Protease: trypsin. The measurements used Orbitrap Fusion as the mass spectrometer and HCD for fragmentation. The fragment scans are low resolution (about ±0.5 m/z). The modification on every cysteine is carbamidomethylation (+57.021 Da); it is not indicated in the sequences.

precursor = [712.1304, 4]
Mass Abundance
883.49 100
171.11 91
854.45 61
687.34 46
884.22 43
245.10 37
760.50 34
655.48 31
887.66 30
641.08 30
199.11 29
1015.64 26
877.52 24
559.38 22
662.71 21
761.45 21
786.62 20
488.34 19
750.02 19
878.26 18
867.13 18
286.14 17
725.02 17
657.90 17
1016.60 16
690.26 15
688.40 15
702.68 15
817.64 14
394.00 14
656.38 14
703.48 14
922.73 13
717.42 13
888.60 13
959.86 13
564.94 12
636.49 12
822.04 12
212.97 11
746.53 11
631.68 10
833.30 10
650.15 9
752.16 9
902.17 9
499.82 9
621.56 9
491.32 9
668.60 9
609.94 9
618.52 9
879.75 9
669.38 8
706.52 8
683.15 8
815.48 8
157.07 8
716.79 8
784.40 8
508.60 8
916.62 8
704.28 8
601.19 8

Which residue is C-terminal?
R, that is, arginine.

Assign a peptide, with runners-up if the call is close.
* VVSPDTFERPIYAGNAIQTVQAGAGKR, firm, 99%

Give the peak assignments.
- 157.07: y1-H2O
- 171.11: a2
- 199.11: b2
- 245.10: y5(2+)
- 286.14: b3
- 394.00: y8(2+)
- 488.34: y5
- 508.60: y10(2+)
- 559.38: y6
- 564.94: b10(2+) or y11(2+)
- 621.56: b11(2+)
- 687.34: y7
- 688.40: y7 isotope
- 746.53: b7
- 750.02: y21(3+)
- 786.62: y8
- 822.04: y23(3+)
- 854.45: y24(3+)
- 883.49: y25(3+)
- 887.66: y9
- 888.60: y9 isotope
- 1015.64: y10
- 1016.60: y10 isotope

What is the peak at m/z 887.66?
The peak at m/z 887.66 is y9: the last 9 residues (TVQAGAGKR), charge 1+.

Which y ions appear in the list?
y5, y6, y7, y8, y9, y10, y21, y23, y24 and y25.

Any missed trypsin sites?
missed=1; after K26.